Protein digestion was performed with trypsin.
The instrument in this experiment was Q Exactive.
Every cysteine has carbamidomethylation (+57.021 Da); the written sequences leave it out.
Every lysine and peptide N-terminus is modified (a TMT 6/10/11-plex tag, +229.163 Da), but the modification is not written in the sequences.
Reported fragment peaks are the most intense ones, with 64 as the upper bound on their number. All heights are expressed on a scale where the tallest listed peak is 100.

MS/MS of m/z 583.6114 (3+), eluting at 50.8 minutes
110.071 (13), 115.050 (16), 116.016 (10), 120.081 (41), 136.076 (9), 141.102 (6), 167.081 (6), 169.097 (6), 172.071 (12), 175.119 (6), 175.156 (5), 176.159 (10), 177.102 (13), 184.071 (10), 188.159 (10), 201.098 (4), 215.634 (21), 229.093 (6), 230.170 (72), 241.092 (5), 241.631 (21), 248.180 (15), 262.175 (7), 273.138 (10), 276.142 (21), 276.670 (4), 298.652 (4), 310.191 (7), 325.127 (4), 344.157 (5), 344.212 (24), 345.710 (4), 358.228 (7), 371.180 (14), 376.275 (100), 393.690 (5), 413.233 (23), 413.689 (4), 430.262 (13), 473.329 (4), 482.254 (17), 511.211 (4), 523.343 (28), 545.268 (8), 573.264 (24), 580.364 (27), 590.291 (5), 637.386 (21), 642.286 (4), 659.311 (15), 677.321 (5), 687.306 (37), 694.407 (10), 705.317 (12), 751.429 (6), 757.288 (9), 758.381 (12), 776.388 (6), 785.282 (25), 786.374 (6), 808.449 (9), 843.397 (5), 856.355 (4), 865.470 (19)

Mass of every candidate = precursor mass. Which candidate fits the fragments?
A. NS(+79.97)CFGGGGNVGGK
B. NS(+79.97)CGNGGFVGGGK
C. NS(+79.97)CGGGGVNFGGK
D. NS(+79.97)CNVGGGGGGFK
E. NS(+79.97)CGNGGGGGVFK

Candidate D. Totals of matched b and y ions: 3 for A, 3 for B, 6 for C, 12 for D and 5 for E.

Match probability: 0.99
Fragment matches:
376.275,y1
523.343,y2
262.175,y2^2+
580.364,y3
637.386,y4
694.407,y5
751.429,y6
808.449,y7
865.470,y8
344.212,b1
511.211,b2
785.282,b4
413.233,b2-H3PO4
573.264,b3-H3PO4
687.306,b4-H3PO4
786.374,b5-H3PO4
843.397,b6-H3PO4
757.288,a4
115.050,int GG
172.071,int GGG
229.093,int GGGG
120.081,Imm-F
230.170,intact tag